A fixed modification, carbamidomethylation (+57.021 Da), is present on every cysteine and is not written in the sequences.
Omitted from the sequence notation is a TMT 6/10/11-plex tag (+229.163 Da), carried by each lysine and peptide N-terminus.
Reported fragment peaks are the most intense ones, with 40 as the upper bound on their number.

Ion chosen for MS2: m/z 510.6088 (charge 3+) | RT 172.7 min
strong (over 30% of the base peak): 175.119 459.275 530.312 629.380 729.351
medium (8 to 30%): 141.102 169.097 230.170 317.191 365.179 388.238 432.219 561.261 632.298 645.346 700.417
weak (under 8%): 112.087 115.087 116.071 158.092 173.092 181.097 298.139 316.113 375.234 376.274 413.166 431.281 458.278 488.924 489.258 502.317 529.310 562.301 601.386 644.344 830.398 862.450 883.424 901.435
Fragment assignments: 112.09 [immonium R-NH3]; 141.10 [internal PA-CO]; 158.09 [y1-NH3]; 169.10 [internal PA]; 173.09 [internal AT]; 175.12 [y1]; 230.17 [cleaved tag]; 298.14 [internal PAE]; 316.11 [internal AED]; 317.19 [y3]; 365.18 [y7++]; 388.24 [b2]; 413.17 [internal PAED]; 431.28 [a3]; 432.22 [y4]; 459.28 [b3]; 502.32 [a4]; 530.31 [b4]; 561.26 [y5]; 601.39 [a5]; 629.38 [b5]; 632.30 [y6]; 700.42 [b6]; 729.35 [y7]; 830.40 [y8]; 883.42 [y9-H2O]; 901.44 [y9]
Best candidate: SAAAVATPAEDAAR
Reliability: confident, 99%
Runners-up: nothing close
Modifications: only the fixed ones; Monoisotopic mass: 1528.8048 Da; Mass error: -0.2 ppm; Share of listed intensity explained: 88%; Bonds covered: 11 of 13; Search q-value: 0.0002; Protein match: Uncharacterized protein (CHLRE_10g430700v5, A0A2K3D9U8); Species: Chlamydomonas reinhardtii; Observed mass: 1528.805 Da; Stretches of unproven order: S1-A2

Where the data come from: This one is from Chlamydomonas reinhardtii. Proteins were cut into peptides with trypsin. Spectra were acquired by HCD fragmentation.